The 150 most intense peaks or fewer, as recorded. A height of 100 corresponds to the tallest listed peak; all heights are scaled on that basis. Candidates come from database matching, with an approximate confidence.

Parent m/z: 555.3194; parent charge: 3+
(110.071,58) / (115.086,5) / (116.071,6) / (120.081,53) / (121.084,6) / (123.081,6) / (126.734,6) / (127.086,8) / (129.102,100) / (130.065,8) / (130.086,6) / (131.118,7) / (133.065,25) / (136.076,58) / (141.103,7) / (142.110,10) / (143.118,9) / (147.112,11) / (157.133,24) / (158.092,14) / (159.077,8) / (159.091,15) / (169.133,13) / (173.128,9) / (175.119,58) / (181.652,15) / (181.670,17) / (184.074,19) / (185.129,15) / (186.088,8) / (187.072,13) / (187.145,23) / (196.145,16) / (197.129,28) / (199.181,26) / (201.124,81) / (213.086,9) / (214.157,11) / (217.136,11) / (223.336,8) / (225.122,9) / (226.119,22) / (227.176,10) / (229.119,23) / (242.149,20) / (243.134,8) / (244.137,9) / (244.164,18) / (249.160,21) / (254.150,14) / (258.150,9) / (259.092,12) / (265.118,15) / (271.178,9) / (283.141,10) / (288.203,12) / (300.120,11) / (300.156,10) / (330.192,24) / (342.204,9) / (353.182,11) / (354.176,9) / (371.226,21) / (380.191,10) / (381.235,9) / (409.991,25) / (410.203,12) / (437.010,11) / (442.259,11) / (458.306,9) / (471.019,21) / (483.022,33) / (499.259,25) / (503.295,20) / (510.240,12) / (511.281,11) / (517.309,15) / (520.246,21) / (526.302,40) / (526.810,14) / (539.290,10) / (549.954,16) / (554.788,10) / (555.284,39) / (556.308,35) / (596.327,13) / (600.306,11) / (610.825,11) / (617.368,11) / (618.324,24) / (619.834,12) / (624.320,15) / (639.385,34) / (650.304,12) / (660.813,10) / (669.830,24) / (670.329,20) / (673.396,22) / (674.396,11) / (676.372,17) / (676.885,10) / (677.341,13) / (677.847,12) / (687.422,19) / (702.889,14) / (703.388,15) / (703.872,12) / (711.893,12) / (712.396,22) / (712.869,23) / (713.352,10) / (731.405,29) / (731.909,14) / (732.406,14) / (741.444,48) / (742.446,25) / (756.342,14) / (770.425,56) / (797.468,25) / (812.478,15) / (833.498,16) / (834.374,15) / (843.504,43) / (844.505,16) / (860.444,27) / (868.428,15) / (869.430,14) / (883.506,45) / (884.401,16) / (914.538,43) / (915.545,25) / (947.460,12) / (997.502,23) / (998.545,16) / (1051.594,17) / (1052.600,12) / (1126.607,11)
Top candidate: LKEEIHAGINTGIIR
Confidence: 99%
Mods: none; Monoisotopic mass: 1662.9417 Da; Mass error: -3.2 ppm; Protein match: Siderophore exporter MmpL5 (mmpL5, P9WJV1); Residues whose order the peaks leave open: L1-K2, E4-I5, G8-I9, N10-T11, G12-I13
Annotation: 175.12 -> y1, 288.20 -> y2, 458.31 -> y4, 673.40 -> y6, 843.50 -> y8, 914.54 -> y9, 1051.59 -> y10, 526.30 -> y10^2, 711.89 -> y13^2, 371.23 -> b3, 158.09 -> y1-NH3, 271.18 -> y2-NH3, 702.89 -> y13-H2O^2, 596.33 -> b5-NH3, 110.07 -> imm(H), 674.40 -> y6+i, 703.39 -> y13-H2O^2+i, 844.51 -> y8+i, 915.55 -> y9+i, 1052.60 -> y10+i
Further peaks fit a co-eluting peptide: DIIMLEHIK (2+, m/z 556.31): 147.11 -> y1, 229.12 -> b2, 342.20 -> b3, 639.39 -> y5, 770.43 -> y6, 883.51 -> y7

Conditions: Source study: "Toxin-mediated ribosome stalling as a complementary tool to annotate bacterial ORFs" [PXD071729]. Species of origin: Mycobacterium tuberculosis H37Rv. Proteins were subjected to digestion with trypsin. Measurements were performed with Orbitrap Eclipse as the instrument.